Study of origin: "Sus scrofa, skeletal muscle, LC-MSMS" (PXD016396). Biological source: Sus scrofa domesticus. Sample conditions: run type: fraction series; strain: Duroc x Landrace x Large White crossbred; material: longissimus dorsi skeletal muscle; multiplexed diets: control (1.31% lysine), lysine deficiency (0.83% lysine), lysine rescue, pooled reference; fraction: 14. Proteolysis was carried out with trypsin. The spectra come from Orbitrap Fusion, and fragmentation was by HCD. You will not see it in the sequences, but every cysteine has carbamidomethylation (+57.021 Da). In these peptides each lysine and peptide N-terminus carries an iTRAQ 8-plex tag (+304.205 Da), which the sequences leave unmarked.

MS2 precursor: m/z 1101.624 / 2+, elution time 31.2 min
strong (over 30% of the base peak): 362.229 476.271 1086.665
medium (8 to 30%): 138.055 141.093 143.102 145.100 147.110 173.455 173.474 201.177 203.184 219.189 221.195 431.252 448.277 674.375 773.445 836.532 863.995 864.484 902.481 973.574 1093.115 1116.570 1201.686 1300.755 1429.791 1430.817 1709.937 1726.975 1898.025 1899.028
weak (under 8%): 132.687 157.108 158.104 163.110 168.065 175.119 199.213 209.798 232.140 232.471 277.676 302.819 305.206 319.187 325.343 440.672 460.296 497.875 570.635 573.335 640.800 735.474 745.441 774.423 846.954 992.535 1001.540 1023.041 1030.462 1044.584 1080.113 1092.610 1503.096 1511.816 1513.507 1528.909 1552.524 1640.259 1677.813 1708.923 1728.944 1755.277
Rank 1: GNPTVEVDLHTAKGR
Est. probability: 0.99
Lower-ranked matches: none close
Intensity explained: 52%
Neutral mass: 2201.233 Da
Residues the ladder does not order: A12-K13
Peak assignments: 476.271 is b2, 1086.665 is y7, 362.229 is b1, 1726.975 is y13, 1093.115 is prec-NH3²⁺, 448.277 is a2, 1116.570 is b8, 1201.686 is y8, 902.481 is b6, 1300.755 is y9, 973.574 is y6, 1429.791 is y10, 836.532 is y5, 863.995 is y13²⁺, 1709.937 is y13-NH3, 674.375 is b4, 773.445 is b5, 1092.610 is prec-H2O²⁺, 232.140 is y2, 735.474 is y4, 573.335 is b3, 1001.540 is b7, 175.119 is y1, 157.108 is y1-H2O